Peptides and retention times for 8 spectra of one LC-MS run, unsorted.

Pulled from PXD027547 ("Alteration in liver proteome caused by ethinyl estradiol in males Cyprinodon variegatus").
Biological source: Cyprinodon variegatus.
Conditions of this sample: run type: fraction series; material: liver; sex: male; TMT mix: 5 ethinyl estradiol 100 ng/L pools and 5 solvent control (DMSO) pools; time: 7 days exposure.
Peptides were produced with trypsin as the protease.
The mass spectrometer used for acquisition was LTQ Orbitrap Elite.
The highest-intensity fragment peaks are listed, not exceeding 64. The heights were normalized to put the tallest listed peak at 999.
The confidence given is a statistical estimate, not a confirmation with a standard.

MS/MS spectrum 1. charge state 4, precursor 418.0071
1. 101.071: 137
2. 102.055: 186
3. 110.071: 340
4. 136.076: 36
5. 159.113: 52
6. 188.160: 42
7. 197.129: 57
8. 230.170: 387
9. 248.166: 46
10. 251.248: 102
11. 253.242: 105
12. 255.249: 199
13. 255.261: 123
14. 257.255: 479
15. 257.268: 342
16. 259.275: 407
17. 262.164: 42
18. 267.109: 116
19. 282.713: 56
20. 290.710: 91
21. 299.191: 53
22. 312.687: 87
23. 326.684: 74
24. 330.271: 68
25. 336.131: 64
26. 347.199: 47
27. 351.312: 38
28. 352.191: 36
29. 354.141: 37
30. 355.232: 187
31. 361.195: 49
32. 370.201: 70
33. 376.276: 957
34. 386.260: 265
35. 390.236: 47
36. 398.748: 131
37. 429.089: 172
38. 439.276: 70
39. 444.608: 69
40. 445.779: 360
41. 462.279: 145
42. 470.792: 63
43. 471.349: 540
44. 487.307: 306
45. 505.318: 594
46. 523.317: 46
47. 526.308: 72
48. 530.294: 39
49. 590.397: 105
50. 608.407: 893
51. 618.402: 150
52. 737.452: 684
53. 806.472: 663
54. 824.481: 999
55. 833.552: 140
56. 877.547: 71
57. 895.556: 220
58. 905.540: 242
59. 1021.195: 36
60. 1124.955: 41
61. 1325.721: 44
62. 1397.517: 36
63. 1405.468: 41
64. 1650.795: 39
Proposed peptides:
* LK[TMT6plex]HESVQLEK[TMT6plex]: 99%
Interpreted peaks: imm(Q) at 101.071, imm(E) at 102.055, imm(H) at 110.071, tag ion at 230.170, internal-HE at 267.109, internal-HES-H2O at 336.131, internal-HES at 354.141, y1 at 376.276, b6(2+) at 462.279, b2 at 471.349, y2-H2O at 487.307, y2 at 505.318, b7(2+) at 526.308, b3-H2O at 590.397, b3 at 608.407, y3 at 618.402, b4 at 737.452, b5-H2O at 806.472, b5 at 824.481, b6-H2O at 905.540
Recorded at 55.2 min

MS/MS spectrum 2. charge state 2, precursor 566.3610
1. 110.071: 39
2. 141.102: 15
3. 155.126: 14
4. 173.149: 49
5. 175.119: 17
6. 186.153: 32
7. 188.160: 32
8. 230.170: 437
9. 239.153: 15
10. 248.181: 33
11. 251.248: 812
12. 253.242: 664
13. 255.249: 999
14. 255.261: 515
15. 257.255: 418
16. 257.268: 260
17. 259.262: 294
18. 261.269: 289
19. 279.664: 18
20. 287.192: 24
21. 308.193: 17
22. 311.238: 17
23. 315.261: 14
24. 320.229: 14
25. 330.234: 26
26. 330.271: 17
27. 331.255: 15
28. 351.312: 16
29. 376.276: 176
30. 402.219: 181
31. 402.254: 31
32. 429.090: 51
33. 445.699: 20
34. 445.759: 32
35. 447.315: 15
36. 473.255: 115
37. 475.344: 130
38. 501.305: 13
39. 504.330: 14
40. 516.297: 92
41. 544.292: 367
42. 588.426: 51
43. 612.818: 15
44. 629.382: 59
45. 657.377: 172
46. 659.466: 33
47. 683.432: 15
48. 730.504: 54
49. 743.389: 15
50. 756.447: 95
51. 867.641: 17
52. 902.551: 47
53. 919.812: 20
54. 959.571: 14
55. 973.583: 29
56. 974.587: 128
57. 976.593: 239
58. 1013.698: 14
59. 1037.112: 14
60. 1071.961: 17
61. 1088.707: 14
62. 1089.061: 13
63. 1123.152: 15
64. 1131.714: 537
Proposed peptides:
* [TMT6plex]-GDAAIVK[TMT6plex]: 99%
Interpreted peaks: tag ion at 230.170, b1 at 287.192, y4(2+) at 330.234, y1 at 376.276, b2 at 402.219, b3 at 473.255, y2 at 475.344, a4 at 516.297, b4 at 544.292, y3 at 588.426, a5 at 629.382, b5 at 657.377, y4 at 659.466, y5 at 730.504, b6 at 756.447, p at 1131.714
Recorded at 72.4 min

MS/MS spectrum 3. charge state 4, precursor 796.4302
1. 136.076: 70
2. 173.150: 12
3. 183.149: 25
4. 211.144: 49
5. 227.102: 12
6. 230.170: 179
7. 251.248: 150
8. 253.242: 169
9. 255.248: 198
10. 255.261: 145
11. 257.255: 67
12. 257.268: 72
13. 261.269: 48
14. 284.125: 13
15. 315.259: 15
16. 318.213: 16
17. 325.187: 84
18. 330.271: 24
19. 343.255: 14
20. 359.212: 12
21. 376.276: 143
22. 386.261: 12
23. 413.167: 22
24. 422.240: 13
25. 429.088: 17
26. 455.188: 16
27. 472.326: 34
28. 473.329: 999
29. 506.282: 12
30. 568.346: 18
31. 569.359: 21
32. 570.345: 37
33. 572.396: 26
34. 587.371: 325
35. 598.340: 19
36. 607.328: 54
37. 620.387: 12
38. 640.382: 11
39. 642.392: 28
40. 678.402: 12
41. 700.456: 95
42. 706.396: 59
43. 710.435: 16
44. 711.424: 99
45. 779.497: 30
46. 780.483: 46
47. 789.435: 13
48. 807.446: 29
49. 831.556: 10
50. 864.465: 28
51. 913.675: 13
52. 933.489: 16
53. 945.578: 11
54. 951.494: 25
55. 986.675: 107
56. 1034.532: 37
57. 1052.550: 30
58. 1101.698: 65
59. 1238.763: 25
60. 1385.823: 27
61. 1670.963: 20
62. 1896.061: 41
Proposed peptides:
* [TMT6plex]-EFTVTGSTYAPEGEVFHN[Deamidated]GK[TMT6plex]PVK[TMT6plex]: 98%
Interpreted peaks: imm(Y) at 136.076, tag ion at 230.170, b1 at 359.212, y1 at 376.276, b2 at 506.282, y3 at 572.396, b3 at 607.328, a4 at 678.402, b4 at 706.396, b5-H2O at 789.435, b5 at 807.446, b6 at 864.465, b7-H2O at 933.489, b7 at 951.494, y5 at 986.675, b8-H2O at 1034.532, b8 at 1052.550, y6 at 1101.698, y7 at 1238.763, y8 at 1385.823, y11 at 1670.963
Recorded at 116.6 min

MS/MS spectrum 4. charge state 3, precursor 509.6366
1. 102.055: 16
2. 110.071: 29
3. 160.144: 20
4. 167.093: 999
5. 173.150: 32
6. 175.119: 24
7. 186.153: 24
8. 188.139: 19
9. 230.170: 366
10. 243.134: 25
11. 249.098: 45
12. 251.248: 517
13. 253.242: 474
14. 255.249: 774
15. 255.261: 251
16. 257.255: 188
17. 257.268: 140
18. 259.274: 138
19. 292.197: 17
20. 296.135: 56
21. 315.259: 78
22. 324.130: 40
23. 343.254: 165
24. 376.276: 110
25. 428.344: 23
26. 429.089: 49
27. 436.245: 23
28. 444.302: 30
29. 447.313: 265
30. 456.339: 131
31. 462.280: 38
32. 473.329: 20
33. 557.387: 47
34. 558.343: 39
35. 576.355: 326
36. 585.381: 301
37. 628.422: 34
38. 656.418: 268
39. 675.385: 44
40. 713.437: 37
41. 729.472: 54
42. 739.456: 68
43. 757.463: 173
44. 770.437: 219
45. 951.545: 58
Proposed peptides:
* [TMT6plex]-LIEATH[Carbamidomethyl]EAK[TMT6plex]: 90%
Interpreted peaks: imm(E) at 102.055, imm(H) at 110.071, tag ion at 230.170, a1 at 315.259, b1 at 343.254, y1 at 376.276, a2 at 428.344, y5(2+) at 436.245, y2 at 447.313, b2 at 456.339, a3 at 557.387, y3-H2O at 558.343, y3 at 576.355, b3 at 585.381, a4 at 628.422, b4 at 656.418, a5 at 729.472, b5-H2O at 739.456, b5 at 757.463, y4 at 770.437, b6 at 951.545
Recorded at 69.2 min

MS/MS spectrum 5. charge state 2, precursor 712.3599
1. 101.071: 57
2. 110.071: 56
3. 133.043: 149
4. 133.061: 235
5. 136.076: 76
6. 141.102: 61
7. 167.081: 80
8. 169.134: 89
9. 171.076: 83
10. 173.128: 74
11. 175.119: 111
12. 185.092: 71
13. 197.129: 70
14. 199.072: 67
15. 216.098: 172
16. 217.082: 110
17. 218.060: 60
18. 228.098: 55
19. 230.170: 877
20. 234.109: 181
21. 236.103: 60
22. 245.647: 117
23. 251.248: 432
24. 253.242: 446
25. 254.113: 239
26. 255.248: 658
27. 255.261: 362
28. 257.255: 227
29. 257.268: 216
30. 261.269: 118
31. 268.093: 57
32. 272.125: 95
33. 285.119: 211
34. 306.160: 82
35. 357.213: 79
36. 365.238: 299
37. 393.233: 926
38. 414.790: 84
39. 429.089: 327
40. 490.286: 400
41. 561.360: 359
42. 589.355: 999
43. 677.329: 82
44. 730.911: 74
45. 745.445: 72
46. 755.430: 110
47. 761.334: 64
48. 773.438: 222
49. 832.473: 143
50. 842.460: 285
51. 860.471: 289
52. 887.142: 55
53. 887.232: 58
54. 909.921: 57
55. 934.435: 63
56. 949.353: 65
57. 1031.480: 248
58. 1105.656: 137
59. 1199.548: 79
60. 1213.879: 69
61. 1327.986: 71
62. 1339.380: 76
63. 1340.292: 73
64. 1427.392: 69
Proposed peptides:
* [TMT6plex]-YPVPSSLGC[Carbamidomethyl]TN: 99%
Interpreted peaks: imm(C(cam)) at 133.043, y1 at 133.061, imm(Y) at 136.076, internal-PS-H2O at 167.081, internal-PV-CO at 169.134, internal-PS at 185.092, internal-PV at 197.129, y2-H2O at 216.098, y2-NH3 at 217.082, internal-GC[Carbamidomethyl] at 218.060, tag ion at 230.170, y2 at 234.109, internal-PSS-H2O at 254.113, internal-PSS at 272.125, a1 at 365.238, b1 at 393.233, b2 at 490.286, a3 at 561.360, b3 at 589.355, a5 at 745.445, b5-H2O at 755.430, b5 at 773.438, a6 at 832.473, b6-H2O at 842.460, b6 at 860.471, y9 at 934.435, y10 at 1031.480
Recorded at 118.8 min

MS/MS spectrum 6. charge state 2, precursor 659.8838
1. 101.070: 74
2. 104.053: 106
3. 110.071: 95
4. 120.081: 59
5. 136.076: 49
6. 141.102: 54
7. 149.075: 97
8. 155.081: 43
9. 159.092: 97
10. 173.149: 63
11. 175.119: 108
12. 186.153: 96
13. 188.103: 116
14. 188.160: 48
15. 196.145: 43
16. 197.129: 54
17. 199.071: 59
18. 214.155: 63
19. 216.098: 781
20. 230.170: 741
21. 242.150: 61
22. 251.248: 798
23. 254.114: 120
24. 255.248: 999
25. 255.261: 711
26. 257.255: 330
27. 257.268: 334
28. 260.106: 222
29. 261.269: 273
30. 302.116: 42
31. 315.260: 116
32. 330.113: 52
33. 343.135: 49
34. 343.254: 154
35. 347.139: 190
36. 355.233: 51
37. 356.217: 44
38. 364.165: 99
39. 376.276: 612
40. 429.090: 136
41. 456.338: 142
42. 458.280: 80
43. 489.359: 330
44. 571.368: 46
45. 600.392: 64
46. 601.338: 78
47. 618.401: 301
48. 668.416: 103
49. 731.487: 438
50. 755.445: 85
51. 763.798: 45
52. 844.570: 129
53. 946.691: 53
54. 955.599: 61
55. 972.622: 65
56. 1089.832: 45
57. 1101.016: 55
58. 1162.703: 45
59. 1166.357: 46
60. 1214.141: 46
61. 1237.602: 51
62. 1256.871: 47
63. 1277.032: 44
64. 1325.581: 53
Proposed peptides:
* TNMQILEIK[TMT6plex]: 99%
Interpreted peaks: imm(Q) at 101.070, imm(M) at 104.053, a2 at 188.103, b2-NH3 at 199.071, b2 at 216.098, tag ion at 230.170, b3-NH3 at 330.113, b3 at 347.139, internal-QIL at 355.233, internal-ILE at 356.217, y1 at 376.276, y2 at 489.359, y3-H2O at 600.392, y3 at 618.401, y4 at 731.487, y5 at 844.570, y6-NH3 at 955.599, y6 at 972.622
Recorded at 111.4 min

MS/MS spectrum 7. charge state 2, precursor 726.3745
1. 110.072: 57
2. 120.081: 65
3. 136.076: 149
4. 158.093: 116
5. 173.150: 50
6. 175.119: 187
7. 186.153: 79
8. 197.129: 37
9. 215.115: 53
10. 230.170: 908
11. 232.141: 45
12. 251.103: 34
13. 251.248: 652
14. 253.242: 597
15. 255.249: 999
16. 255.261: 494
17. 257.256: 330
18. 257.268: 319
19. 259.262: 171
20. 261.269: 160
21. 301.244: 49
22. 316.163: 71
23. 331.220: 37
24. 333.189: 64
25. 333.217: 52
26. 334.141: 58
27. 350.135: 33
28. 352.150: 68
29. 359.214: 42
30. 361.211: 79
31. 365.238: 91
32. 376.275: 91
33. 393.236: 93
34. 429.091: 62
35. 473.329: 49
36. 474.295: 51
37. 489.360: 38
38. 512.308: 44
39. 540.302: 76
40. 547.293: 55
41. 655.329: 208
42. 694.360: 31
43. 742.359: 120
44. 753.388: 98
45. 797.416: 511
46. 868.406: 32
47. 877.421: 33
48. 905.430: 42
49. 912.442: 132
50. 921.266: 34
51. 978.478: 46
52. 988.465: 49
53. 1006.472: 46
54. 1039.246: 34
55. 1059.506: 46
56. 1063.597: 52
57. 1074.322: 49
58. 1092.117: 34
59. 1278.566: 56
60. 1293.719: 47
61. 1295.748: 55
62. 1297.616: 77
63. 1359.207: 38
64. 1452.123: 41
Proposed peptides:
* [TMT6plex]-YFN[Deamidated]SYTITGR: 99%
Interpreted peaks: imm(F) at 120.081, imm(Y) at 136.076, y1-NH3 at 158.093, y1 at 175.119, y2-NH3 at 215.115, tag ion at 230.170, y2 at 232.141, y3-NH3 at 316.163, y3 at 333.189, internal-SYT-H2O at 334.141, internal-FN[Deamidated]S at 350.135, internal-SYT at 352.150, a1 at 365.238, b1 at 393.236, a2 at 512.308, b2 at 540.302, b3 at 655.329, b4 at 742.359, y7 at 797.416, b5 at 905.430, y8 at 912.442, a6 at 978.478, b6-H2O at 988.465, b6 at 1006.472, y9 at 1059.506
Recorded at 115.8 min

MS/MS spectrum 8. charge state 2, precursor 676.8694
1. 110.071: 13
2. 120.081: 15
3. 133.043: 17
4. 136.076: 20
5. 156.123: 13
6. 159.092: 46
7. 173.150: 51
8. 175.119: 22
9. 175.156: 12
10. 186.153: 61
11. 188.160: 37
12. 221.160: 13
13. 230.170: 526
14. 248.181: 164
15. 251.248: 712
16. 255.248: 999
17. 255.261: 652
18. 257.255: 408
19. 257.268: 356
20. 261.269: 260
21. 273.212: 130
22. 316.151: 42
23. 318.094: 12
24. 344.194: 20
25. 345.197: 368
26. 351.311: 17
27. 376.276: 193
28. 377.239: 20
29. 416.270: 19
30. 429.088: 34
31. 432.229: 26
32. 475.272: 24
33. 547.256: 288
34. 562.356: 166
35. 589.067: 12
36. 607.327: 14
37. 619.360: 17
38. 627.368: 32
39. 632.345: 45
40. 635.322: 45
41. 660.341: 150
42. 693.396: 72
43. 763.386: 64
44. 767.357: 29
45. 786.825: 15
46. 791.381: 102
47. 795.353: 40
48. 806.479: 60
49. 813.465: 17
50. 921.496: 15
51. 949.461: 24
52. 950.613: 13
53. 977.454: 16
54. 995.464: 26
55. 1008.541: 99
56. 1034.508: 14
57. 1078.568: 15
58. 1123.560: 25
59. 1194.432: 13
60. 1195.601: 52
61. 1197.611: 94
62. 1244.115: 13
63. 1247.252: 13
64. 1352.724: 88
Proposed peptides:
* [TMT6plex]-N[Deamidated]SDLMWK[TMT6plex]: 99%
Interpreted peaks: imm(W) at 159.092, tag ion at 230.170, internal-SDL at 316.151, b1 at 345.197, y1 at 376.276, b2 at 432.229, b3 at 547.256, y2 at 562.356, a4 at 632.345, b4 at 660.341, y3 at 693.396, a5 at 763.386, b5 at 791.381, y4 at 806.479, a6 at 949.461, b6 at 977.454, y6 at 1008.541, p at 1352.724
Recorded at 119.4 min